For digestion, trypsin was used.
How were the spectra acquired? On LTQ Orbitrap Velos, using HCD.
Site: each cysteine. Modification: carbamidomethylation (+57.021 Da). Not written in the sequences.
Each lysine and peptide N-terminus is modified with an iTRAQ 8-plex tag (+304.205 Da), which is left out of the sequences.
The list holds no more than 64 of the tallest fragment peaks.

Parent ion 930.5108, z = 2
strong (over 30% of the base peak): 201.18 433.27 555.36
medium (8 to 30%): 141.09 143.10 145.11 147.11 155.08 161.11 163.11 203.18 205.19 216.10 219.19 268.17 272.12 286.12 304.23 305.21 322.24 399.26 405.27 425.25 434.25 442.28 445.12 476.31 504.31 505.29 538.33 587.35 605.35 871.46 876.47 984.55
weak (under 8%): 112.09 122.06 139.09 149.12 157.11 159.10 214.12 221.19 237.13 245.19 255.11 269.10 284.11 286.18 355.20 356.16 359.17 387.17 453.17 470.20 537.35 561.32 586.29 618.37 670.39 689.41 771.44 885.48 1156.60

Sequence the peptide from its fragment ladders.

The precursor's neutral mass is 1859.007 Da, given m/z 930.5108 and charge 2+.

y-ion series, C-terminus onward, starting at 19.018 (water plus a proton):
y2 245.19: +226.17 = maybe L/I + L/I
y4 399.26: +154.07 = maybe G + P; order not shown
y5 555.36: +156.10 = R
y6 670.39: +115.03 = D
y7 771.44: +101.05 = T
y8 885.48: +114.04 = N
y9 984.55: +99.07 = V
y11 1156.60: +172.05 = maybe D + G; order not shown
Spacing between the final y ion and MH+: 703.41 = residues left unassigned

The b ladder begins at 1.007 (a proton) and is read from the N-terminus:
b1 433.27: +432.26 = Q with the terminal +304.21
b2 504.31: +71.04 = A
b3 605.35: +101.04 = T
b 876.47: +271.12 = maybe D + R; order not shown

Given the precursor mass, the b ion at 605.35 and the y ion at 1156.60 break bonds that are 99.07 apart: V

From these steps alone: QATV[172.05 Da]VNTDR[154.07 Da][226.17 Da].

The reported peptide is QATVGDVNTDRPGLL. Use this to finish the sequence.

GD weighs 172.048, for the gap of 172.05.
PG weighs 154.074, for the gap of 154.07.
LL weighs 226.168, for the gap of 226.17.
Total: 1859.006 Da calculated, 1859.007 Da from the precursor.

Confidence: very high, 99%
Annotated peaks:
245.19  y2 +LL
399.26  y4 +PG
555.36  y5 +R
670.39  y6 +D
771.44  y7 +T
885.48  y8 +N
984.55  y9 +V
1156.60  y11 +GD
433.27  b1 +Q
504.31  b2 +A
605.35  b3 +T
876.47  b6 +VGD
538.33  y5-NH3
587.35  b3-H2O
405.27  a1
476.31  a2
155.08  internal PG
214.12  internal VN
216.10  internal NT
268.17  internal PGL
272.12  internal VGD
112.09  imm(R-NH3)
305.21  whole tag